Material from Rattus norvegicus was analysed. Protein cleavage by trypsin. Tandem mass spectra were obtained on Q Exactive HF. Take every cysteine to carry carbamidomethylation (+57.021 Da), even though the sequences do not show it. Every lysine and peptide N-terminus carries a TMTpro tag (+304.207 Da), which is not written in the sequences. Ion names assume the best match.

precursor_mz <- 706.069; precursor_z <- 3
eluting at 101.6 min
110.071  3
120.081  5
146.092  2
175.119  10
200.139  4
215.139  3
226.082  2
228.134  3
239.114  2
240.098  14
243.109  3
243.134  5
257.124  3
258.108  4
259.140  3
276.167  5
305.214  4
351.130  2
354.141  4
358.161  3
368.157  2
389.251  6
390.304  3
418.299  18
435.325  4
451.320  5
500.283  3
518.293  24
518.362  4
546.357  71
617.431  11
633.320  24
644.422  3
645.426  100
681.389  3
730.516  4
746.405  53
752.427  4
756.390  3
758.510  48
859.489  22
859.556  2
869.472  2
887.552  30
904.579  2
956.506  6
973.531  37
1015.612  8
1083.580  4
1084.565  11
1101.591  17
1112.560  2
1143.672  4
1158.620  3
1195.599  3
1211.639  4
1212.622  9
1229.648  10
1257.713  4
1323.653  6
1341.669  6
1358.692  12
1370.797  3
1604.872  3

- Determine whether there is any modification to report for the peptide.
  Nope.

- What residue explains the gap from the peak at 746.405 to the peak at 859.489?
  The gap amounts to 113.084; the matching residue is leucine or isoleucine (L/I) at residue mass 113.084.

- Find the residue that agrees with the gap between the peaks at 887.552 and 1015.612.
  It works out to 128.060, which fits glutamine (Q) (residue mass 128.059).

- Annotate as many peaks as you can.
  [(175.119, "y1 +R"), (276.167, "y2 +T"), (389.251, "y3 +L"), (518.293, "y4 +E"), (633.320, "y5 +D"), (746.405, "y6 +I"), (859.489, "y7 +I"), (973.531, "y8 +N"), (1101.591, "y9 +Q"), (1229.648, "y10 +Q"), (1358.692, "y11 +E"), (418.299, "b1 +L"), (546.357, "b2 +Q"), (645.426, "b3 +V"), (758.510, "b4 +I"), (887.552, "b5 +E"), (1015.612, "b6 +Q"), (1143.672, "b7 +Q"), (1257.713, "b8 +N"), (1370.797, "b9 +I"), (259.140, "y2-NH3"), (500.283, "y4-H2O"), (956.506, "y8-NH3"), (1083.580, "y9-H2O"), (1084.565, "y9-NH3"), (1211.639, "y10-H2O"), (1212.622, "y10-NH3"), (1341.669, "y11-NH3"), (390.304, "a1"), (518.362, "a2"), (617.431, "a3"), (730.516, "a4"), (859.556, "a5"), (200.139, "int. QV-CO"), (215.139, "int. LT"), (228.134, "int. QV"), (240.098, "int. EQ-H2O"), (243.109, "int. QN"), (243.134, "int. IE"), (257.124, "int. QQ"), (258.108, "int. EQ"), (358.161, "int. IDE"), (305.214, "intact tag")]

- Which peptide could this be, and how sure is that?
  LQVIEQQNIIDELTR
ID confidence: 0.99